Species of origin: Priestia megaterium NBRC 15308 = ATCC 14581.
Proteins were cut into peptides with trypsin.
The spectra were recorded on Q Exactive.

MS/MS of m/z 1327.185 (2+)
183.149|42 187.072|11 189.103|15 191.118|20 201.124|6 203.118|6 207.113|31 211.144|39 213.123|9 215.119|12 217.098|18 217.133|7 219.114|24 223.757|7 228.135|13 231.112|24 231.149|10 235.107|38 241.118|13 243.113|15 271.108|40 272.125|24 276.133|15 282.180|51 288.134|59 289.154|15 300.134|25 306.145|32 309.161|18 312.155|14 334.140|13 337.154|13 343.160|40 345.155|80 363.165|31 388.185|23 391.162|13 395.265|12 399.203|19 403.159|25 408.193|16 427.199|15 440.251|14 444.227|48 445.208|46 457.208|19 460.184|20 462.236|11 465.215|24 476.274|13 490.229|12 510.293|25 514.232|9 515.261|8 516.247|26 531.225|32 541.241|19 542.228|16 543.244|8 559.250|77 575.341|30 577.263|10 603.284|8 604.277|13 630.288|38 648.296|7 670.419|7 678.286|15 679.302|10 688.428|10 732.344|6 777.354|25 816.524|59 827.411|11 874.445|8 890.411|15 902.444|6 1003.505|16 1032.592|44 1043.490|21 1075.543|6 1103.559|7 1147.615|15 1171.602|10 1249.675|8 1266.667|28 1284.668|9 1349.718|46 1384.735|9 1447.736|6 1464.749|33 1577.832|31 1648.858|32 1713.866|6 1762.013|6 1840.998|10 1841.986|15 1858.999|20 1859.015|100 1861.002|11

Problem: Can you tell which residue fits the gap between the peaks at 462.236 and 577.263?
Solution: The separation is 115.027, consistent with aspartate (D) at residue mass 115.027.

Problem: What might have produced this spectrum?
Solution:
1) SFAGVDAFPIALDTTDTDKIVETVK - 99%

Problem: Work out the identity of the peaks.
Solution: int. PI-CO 183.15 | int. DA 187.07 | int. FA-CO 191.12 | int. TV 201.12 | a2 207.11 | int. PI 211.14 | b2-H2O 217.10 | int. FA 219.11 | int. AGV 228.14 | b2 235.11 | int. GVD 272.13 | int. FAG 276.13 | int. PIA 282.18 | b3-H2O 288.13 | b3 306.15 | int. DAF 334.14 | int. AGVD 343.16 | b4-H2O 345.16 | b4 363.17 | int. PIAL 395.27 | b5-H2O 444.23 | b5 462.24 | y4 476.27 | int. PIALD 510.29 | b6-H2O 559.25 | y5 575.34 | b6 577.26 | b7-H2O 630.29 | b7 648.30 | y6-H2O 670.42 | y6 688.43 | b8-H2O 777.35 | y7 816.52 | y9 1032.59 | y10 1147.62 | b12-H2O 1171.60 | y12 1349.72 | y13-NH3 1447.74 | y13 1464.75 | y14 1577.83 | y15 1648.86 | y17-H2O 1841.00 | y17-NH3 1841.99 | y17 1859.00

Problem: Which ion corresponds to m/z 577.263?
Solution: m/z 577.263 is assigned as b6, that is, the first 6 residues (SFAGVD), charge 1+.

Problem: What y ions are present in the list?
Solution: y4, y5, y6, y7, y9, y10, y12, y13, y14, y15 and y17.

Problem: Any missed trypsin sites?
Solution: Yes, 1; the enzyme did not cut after K19.

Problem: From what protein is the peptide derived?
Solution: Malic enzyme, NAD binding domain protein (BG04_24, A0A0B6ADQ4), residues 97 to 121.